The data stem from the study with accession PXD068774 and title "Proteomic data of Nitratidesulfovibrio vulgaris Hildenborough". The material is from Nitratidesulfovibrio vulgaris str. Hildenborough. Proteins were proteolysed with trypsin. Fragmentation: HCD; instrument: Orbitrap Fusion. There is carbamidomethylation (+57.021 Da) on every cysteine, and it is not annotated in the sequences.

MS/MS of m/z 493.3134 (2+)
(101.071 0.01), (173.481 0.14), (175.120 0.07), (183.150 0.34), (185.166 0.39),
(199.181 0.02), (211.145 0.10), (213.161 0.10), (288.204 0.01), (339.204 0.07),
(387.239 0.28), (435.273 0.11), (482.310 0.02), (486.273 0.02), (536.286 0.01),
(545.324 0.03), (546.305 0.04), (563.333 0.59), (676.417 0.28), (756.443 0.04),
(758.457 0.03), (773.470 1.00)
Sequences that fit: {"IVPIQFLR": "99%"}
Elemental formula: C48H80N12O10; Monoisotopic mass: 984.6120 Da; Precursor mass error: +0.2 ppm; Share of listed intensity explained: 94%; Backbone bonds with an ion: 6 of 7; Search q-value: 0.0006; From protein: Saccharopine dehydrogenase (lys1, Q72F00); Position in protein: 283-290; Measured neutral mass: 984.612 Da; Order not fixed by the main ion series: I1-V2
Peak assignments:
(101.071 0.01) [imm. Q], (173.481 0.14) [unknown], (175.120 0.07) [y1], (183.150 0.34) [int(PI-CO)], (185.166 0.39) [a2],
(199.181 0.02) [unknown], (211.145 0.10) [int(PI)], (213.161 0.10) [b2], (288.204 0.01) [y2], (339.204 0.07) [int(PIQ)],
(387.239 0.28) [y6^2], (435.273 0.11) [y3], (482.310 0.02) [unknown], (486.273 0.02) [int(PIQF)], (536.286 0.01) [unknown],
(545.324 0.03) [y4-H2O], (546.305 0.04) [y4-NH3], (563.333 0.59) [y4], (676.417 0.28) [y5], (756.443 0.04) [y6-NH3],
(758.457 0.03) [unknown], (773.470 1.00) [y6]